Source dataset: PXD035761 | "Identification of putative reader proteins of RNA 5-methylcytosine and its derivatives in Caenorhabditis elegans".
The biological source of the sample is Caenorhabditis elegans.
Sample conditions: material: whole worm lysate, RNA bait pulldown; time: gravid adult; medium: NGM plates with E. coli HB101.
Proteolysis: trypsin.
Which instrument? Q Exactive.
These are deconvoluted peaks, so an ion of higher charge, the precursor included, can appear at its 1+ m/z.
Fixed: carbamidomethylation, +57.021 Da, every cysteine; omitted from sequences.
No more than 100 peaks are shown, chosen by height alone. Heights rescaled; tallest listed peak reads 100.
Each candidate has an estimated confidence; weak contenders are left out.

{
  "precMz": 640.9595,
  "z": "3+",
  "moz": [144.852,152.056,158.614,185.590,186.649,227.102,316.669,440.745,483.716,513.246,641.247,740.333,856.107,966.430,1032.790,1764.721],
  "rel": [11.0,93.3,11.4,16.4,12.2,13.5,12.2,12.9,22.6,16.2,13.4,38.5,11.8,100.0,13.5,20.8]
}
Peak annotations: 740.333 -> y5; 966.430 -> y7; 483.716 -> y7++
Sequence: EEVSFYSLPEYSEWR
Reliability: 0.60
Measured neutral mass: 1919.857 Da